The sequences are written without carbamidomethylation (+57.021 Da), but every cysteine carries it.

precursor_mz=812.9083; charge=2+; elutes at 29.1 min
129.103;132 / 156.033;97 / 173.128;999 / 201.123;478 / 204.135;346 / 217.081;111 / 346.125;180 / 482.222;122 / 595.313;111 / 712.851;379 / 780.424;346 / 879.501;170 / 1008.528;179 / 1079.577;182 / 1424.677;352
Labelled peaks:
mz,ion
204.14,y(2) +GK
482.22,y(4) +YD
595.31,y(5) +I
780.42,y(7) +GK
879.50,y(8) +V
1008.53,y(9) +E
1079.58,y(10) +A
1424.68,y(13) +TDE
712.85,y(13)^2
201.12,b(2) +SI
129.10,y(1)-H2O
173.13,a(2)
217.08,int. TD
346.13,int. TDE
ID: SITDEAEVGKIYDGK 0.99
Monoisotopic mass: 1623.7992 Da
Source protein: Polyribonucleotide nucleotidyltransferase (pnp, B8GWZ0)
Position in protein: 616-630
Taxon: Caulobacter vibrioides
Stretches of unproven order: S1-I2, T3-E5, G9-K10, Y12-D13, G14-K15

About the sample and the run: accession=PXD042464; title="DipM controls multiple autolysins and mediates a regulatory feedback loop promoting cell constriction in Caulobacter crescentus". Taxonomy: Caulobacter vibrioides. The study maps protein interaction partners of the cell-division regulator DipM and its autolysin targets in Caulobacter crescentus by crosslinking co-immunoprecipitation and mass spectrometry. These runs belong to the SdpA-FLAG bait experiment, in which the FLAG-tagged lytic transglycosylase SdpA is compared with an untagged SdpA control strain. The sample: strain: NA1000 derivative; material: cells; extract: anti-FLAG co-immunoprecipitation after formaldehyde crosslinking. The proteins underwent trypsin digestion. Fragmentation: HCD; instrument: Q Exactive Plus.